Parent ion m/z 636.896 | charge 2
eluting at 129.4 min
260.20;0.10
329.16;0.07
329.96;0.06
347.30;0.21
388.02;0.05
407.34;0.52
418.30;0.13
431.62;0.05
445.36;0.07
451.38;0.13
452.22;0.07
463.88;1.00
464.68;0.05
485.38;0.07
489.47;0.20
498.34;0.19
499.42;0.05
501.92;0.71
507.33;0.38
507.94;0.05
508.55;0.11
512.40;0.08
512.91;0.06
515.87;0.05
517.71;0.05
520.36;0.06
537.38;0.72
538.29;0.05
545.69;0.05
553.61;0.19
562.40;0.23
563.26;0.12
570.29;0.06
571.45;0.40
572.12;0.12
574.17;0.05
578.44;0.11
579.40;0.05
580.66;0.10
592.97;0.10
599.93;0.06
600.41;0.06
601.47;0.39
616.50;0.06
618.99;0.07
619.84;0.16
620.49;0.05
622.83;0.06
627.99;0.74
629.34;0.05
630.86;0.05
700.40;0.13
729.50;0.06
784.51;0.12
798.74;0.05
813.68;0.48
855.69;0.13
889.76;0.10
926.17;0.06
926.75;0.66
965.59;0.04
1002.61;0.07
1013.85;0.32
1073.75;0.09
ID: [TMTpro]-LAPNILSQL
ID confidence: 99%
Lower-ranked matches: -
Modified residues: a TMTpro tag on the N-terminus | Theoretical neutral mass: 1271.7774 Da | Explained intensity: 29% | Bonds covered: 6 of 8 | Taxon: Mus musculus | Observed mass: 1271.777 Da | Specificity: one end was not made by the enzyme | Stretches of unproven order: P3-N4, Q8-L9
Peak assignments: y2 = 260.20, y3 = 347.30, b1 = 418.30, b2 = 489.47, p-H2O++ = 627.99, b4 = 700.40, y7 = 784.51, b5 = 813.68, y8 = 855.69, b6 = 926.75, b7 = 1013.85

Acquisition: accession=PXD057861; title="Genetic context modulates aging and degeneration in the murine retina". Sample origin: Mus musculus. The proteins had been digested by trypsin. Instrument: Orbitrap Eclipse, CID. MS2 resolution: low (0.5 m/z tolerance).